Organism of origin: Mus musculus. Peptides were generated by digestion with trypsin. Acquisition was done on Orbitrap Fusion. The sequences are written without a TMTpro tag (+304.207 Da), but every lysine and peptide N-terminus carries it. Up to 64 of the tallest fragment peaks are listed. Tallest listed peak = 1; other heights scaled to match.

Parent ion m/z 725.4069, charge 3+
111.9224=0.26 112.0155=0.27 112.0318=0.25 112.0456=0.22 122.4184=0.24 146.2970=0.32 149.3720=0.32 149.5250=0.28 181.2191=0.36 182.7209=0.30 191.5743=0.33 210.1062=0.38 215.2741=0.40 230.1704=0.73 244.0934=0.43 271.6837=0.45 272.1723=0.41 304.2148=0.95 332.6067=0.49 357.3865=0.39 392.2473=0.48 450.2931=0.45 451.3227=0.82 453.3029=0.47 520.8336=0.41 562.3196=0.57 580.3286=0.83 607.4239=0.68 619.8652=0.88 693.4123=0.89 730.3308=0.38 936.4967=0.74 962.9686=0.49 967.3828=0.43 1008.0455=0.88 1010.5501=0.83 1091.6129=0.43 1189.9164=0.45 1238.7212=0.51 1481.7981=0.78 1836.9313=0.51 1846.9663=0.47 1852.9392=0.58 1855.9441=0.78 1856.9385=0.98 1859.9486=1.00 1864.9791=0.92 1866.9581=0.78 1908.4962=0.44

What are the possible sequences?
SSTIQDQQLFDRK (high)

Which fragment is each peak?
304.2148 y2 2+, 392.2473 b1, 451.3227 y1, 562.3196 b3-H2O, 580.3286 b3, 607.4239 y2, 619.8652 y7 2+, 693.4123 b4, 936.4967 b6, 1238.7212 y7, 1481.7981 y9